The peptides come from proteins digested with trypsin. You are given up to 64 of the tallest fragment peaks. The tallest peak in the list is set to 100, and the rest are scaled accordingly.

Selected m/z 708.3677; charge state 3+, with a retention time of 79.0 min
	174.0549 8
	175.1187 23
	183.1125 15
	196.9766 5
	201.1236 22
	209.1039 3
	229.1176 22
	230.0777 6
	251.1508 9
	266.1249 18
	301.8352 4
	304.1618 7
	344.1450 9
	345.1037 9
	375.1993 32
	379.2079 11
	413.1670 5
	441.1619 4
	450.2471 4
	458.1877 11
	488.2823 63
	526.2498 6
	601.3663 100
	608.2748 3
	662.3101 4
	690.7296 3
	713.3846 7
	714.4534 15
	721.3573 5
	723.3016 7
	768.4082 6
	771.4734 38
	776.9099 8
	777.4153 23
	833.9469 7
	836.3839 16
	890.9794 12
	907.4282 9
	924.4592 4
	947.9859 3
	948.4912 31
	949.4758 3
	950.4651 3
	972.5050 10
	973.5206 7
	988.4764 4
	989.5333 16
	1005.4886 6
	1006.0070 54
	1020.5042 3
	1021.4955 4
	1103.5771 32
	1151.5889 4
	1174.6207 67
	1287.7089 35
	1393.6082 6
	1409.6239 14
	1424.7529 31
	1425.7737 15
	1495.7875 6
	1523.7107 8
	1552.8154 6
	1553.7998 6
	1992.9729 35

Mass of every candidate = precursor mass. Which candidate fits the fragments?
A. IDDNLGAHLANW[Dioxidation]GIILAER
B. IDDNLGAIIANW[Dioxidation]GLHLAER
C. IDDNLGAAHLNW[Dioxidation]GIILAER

A, which is IDDNLGAHLANW[Dioxidation]GIILAER.

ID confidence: good
Fragment ions:
- y5, 601.3663
- y10, 1174.6207
- y4, 488.2823
- y7, 771.4734
- y18-17, 1992.9729
- y11, 1287.7089
- y3, 375.1993
- y9, 1103.5771
- y12, 1424.7529
- y1, 175.1187
- a2, 201.1236
- b2, 229.1176
- internal GAH, 266.1249
- y8, 989.5333
- b8, 836.3839
- y6, 714.4534
- b13, 1409.6239
- internal LGAH, 379.2079
- b4, 458.1877
- y8-17, 972.5050
- internal DDN, 345.1037
- b3, 344.1450
- internal HL, 251.1508
- y14^2+, 776.9099
- y2, 304.1618
- y18^2+, 1005.4886
- y14-17^2+, 768.4082
- y13, 1495.7875
- internal DN, 230.0777
- y14, 1552.8154
- b4-17, 441.1619
- y17^2+, 947.9859
- b9, 949.4758
- b10, 1020.5042
- internal AH, 209.1039